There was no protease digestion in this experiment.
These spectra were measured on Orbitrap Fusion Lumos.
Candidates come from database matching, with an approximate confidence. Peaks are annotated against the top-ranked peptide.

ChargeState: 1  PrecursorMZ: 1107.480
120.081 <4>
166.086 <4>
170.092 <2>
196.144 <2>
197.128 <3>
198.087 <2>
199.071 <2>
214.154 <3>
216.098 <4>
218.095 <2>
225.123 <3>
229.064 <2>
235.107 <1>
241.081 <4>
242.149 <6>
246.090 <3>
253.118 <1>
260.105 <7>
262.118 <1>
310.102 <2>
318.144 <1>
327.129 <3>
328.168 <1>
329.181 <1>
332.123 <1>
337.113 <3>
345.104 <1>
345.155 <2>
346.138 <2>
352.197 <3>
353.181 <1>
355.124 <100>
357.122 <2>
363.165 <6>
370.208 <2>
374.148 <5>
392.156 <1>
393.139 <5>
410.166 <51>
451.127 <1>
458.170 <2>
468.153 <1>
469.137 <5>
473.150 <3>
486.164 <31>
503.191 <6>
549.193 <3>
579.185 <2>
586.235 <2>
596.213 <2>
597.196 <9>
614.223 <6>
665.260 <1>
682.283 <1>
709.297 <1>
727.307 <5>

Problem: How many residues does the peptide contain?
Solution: It has 9 residues.

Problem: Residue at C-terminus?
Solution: Phenylalanine, i.e. F.

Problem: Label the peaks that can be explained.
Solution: y1 at 166.09, y2 at 253.12, b2 at 241.08, b3 at 355.12, b4 at 486.16, b5 at 614.22, b6 at 727.31, y2-H2O at 235.11, y3-H2O at 363.17, b4-H2O at 468.15, b4-NH3 at 469.14, b5-H2O at 596.21, b5-NH3 at 597.20, b6-H2O at 709.30, a3 at 327.13, a4 at 458.17, int(QS-H2O) at 198.09, int(QI-CO) at 214.15, int(QS) at 216.10, int(NM-CO) at 218.10, int(QI) at 242.15, int(NM) at 246.09, int(MQ) at 260.11, int(IQS) at 329.18, int(QIQ) at 370.21, int(NMQ) at 374.15, int(ENMQ) at 503.19, F immonium at 120.08

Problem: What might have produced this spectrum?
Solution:
1. [-17.0265]-QENMQIQSF (firm, 99%)

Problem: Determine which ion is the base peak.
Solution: The ion b3 gives the peak at m/z 355.124; it corresponds to the first 3 residues (QEN), charge 1+.

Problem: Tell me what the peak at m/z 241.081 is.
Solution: At m/z 241.081: b2, corresponding to the first 2 residues (QE), charge 1+.